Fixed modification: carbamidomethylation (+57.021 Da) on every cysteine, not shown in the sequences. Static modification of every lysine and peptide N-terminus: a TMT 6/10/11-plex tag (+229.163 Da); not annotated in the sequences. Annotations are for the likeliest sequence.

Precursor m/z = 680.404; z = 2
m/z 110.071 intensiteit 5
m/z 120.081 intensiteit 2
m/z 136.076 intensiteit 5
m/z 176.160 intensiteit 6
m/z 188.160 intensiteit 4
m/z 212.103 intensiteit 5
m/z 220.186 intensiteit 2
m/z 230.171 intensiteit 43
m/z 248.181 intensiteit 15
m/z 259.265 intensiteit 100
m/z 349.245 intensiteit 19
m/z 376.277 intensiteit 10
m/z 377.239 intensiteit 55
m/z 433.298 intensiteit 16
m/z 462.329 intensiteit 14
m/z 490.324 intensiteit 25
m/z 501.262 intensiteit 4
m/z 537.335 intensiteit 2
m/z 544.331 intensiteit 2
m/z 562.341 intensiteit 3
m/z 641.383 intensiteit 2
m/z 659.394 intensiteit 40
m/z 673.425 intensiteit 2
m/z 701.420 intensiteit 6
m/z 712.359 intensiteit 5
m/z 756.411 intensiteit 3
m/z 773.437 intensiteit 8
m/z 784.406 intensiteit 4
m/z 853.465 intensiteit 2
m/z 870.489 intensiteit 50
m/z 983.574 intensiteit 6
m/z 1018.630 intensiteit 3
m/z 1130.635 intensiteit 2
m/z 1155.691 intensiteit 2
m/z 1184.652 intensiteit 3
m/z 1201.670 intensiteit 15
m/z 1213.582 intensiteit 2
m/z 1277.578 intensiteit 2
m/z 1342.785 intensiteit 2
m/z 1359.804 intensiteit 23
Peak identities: 376.277 y1 | 433.298 y2 | 562.341 y3 | 659.394 y4 | 773.437 y5 | 870.489 y6 | 983.574 y7 | 377.239 b1 | 490.324 b2 | 701.420 b4 | 544.331 y3-H2O | 641.383 y4-H2O | 756.411 y5-NH3 | 853.465 y6-NH3 | 349.245 a1 | 462.329 a2 | 673.425 a4 | 1359.804 precursor | 212.103 internal PN | 120.081 imm. F | 230.171 whole tag
Candidate: FIPNPEGK
Confidence in the match: high, 99%
PTMs: only the fixed ones
Explained intensity: 65%
Cleavages seen: 7 of 7
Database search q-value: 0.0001
Neutral mass: 1358.793 Da

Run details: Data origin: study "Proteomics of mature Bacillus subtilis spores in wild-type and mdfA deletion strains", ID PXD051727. Origin (species): Bacillus subtilis PY79. Sample details: strain: PY79; material: mature spores; extract: high pH reversed-phase peptide fraction; fraction: 5. Protease used: trypsin. Instrument | Orbitrap Fusion.